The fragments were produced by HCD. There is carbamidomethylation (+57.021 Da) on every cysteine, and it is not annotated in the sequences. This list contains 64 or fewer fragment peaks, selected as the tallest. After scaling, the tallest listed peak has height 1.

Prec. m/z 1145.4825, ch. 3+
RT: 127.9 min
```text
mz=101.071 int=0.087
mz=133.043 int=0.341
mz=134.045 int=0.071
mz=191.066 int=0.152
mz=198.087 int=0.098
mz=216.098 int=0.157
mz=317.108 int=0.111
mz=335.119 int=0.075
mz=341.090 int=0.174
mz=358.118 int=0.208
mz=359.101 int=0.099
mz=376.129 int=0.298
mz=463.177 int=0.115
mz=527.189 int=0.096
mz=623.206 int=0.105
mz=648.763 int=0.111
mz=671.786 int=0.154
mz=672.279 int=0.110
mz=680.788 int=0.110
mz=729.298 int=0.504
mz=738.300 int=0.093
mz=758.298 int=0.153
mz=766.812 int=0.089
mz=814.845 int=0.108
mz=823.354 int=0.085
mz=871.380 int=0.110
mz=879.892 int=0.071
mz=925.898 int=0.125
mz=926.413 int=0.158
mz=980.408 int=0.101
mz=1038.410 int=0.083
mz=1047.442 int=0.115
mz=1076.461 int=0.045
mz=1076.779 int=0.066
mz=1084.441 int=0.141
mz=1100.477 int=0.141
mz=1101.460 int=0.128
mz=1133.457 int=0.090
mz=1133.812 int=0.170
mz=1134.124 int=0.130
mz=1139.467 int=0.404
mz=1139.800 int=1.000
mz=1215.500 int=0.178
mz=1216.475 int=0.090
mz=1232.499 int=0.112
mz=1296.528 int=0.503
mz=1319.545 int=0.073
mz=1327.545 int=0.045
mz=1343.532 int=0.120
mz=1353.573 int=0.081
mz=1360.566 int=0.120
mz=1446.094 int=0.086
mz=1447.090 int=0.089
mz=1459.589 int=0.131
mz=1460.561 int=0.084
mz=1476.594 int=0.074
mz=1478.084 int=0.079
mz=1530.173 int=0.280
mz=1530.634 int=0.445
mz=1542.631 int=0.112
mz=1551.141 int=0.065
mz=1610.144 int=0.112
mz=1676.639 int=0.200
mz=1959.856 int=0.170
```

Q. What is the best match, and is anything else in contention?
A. {"QSCPAGERCSVQN(deam)GLLGCYPDRFGTCQGSGD": "99%"}

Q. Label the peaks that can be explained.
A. [(101.07, "a1"), (133.04, "imm. C(cam)"), (134.05, "y1"), (191.07, "y2"), (198.09, "b2-H2O"), (216.10, "b2"), (317.11, "y4-H2O"), (335.12, "y4"), (358.12, "b3-H2O"), (359.10, "b3-NH3"), (376.13, "b3"), (463.18, "y5"), (527.19, "b5-NH3"), (623.21, "y6"), (648.76, "y12++"), (671.79, "b12-H2O++"), (672.28, "b12-NH3++"), (680.79, "b12++"), (729.30, "b13-H2O++"), (738.30, "b13++"), (758.30, "b14-NH3++"), (766.81, "b14++"), (814.85, "b15-NH3++"), (823.35, "b15++"), (871.38, "b16-NH3++"), (879.89, "b16++"), (980.41, "y18++"), (1084.44, "y10"), (1133.46, "b10"), (1139.47, "precursor-H2O+++"), (1139.80, "precursor-NH3+++"), (1215.50, "b11-NH3"), (1232.50, "b11"), (1296.53, "y12"), (1343.53, "b12-NH3"), (1360.57, "b12"), (1446.09, "y26++"), (1459.59, "y13"), (1530.17, "y28++"), (1610.14, "y29++"), (1676.64, "y15"), (1959.86, "y18")]

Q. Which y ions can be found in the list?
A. y1, y2, y4, y5, y6, y10, y12, y13, y15, y18, y26, y28 and y29.

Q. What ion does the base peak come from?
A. mz=1139.800; ion=precursor-NH3+++; description=the whole peptide after loss of ammonia

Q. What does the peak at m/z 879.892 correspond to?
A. The ion b16++ accounts for m/z 879.892: the first 16 residues (QSCPAGERCSVQNGLL), charge 2+.

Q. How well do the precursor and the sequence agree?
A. The deviation from the calculated m/z of 1145.4799 is +2.2 ppm.